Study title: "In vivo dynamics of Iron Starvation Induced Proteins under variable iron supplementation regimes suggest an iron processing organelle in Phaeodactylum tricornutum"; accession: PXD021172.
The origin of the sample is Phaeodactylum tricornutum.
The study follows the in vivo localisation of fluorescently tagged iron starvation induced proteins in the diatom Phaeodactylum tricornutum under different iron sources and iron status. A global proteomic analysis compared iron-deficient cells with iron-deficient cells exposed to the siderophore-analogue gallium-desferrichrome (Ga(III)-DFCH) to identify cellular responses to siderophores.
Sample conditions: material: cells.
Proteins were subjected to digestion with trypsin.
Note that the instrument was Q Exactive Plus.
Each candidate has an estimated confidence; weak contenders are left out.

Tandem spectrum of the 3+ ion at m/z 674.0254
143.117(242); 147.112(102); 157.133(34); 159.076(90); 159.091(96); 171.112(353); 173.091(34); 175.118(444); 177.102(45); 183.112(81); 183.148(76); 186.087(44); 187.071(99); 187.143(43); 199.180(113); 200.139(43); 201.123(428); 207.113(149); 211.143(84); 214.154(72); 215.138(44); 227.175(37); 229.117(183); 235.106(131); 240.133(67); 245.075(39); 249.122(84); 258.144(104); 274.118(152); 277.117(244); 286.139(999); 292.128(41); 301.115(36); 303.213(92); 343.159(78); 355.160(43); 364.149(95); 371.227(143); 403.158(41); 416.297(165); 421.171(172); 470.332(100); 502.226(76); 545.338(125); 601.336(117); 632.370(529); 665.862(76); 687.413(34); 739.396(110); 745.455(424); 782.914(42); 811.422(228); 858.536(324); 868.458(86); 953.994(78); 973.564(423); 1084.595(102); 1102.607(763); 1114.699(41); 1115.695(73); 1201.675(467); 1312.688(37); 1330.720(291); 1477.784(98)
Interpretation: LGDLGSFEVEDLLSELKR
Posterior probability: 99%
Chemical formula: C89H146N22O31
Explained intensity: 85%
Bonds covered: 17 of 17
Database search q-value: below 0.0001
Taxon: Phaeodactylum tricornutum
Order not fixed by the main ion series: none
Labelled peaks:
175.118 → y1
303.213 → y2
416.297 → y3
545.338 → y4
632.370 → y5
745.455 → y6
858.536 → y7
973.564 → y8
1102.607 → y9
1201.675 → y10
601.336 → y10++
1330.720 → y11
665.862 → y11++
1477.784 → y12
739.396 → y12++
782.914 → y13++
811.422 → y14++
953.994 → y17++
171.112 → b2
286.139 → b3
200.139 → y3-NH3++
1084.595 → y9-H2O
143.117 → a2
258.144 → a3
183.112 → int. LS-H2O
199.180 → int. LL-CO
201.123 → int. LS
207.113 → int. SF-CO
227.175 → int. LL
229.117 → int. DL
235.106 → int. SF
245.075 → int. ED
249.122 → int. FE-CO
274.118 → int. GSF-H2O
277.117 → int. FE
292.128 → int. GSF
343.159 → int. GDLG
364.149 → int. SFE
371.227 → int. ELK
421.171 → int. GSFE